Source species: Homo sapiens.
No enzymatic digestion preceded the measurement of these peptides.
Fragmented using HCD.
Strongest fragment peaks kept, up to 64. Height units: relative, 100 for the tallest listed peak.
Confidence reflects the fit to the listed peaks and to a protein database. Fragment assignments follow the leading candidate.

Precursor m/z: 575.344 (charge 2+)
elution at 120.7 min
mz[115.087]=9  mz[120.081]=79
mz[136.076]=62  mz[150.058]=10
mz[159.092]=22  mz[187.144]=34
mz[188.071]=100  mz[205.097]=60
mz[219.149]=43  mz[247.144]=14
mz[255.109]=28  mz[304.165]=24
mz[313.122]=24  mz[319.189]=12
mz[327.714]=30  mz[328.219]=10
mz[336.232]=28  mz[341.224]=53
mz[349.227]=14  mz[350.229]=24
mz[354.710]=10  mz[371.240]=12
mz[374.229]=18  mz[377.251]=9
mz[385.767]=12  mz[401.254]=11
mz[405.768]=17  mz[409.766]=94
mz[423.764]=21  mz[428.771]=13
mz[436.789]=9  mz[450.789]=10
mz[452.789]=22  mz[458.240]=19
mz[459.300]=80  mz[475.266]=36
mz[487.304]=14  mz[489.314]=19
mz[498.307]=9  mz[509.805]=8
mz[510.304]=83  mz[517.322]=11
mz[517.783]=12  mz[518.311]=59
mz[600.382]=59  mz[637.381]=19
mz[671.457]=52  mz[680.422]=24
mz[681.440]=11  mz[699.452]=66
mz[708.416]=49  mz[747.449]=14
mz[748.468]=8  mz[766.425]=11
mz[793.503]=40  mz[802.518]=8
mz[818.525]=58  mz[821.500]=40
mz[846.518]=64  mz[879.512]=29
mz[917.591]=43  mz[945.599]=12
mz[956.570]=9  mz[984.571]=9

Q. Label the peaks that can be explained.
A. y1 +W = 205.097, y2 +V = 304.165, b3 +TIR = 371.240, b5 +TK = 600.382, b6 +V = 699.452, b6++ = 350.229, b7 +F = 846.518, b7++ = 423.764, b6-H2O = 681.440, b6-H2O++ = 341.224, a2 = 187.144, a6 = 671.457, a7 = 818.525, immonium F = 120.081, immonium W = 159.092

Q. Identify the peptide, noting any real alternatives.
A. TIRTKVFVW
Confidence in the match: 99%

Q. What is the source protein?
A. E3 ubiquitin-protein ligase HERC2 (HERC2, O95714), residues 2956 to 2964.

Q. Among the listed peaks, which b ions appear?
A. b3, b5, b6 and b7.

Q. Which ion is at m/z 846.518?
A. The peak at m/z 846.518 belongs to b7, i.e. the first 7 residues (TIRTKVF), charge 1+.

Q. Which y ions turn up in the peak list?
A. y1 and y2.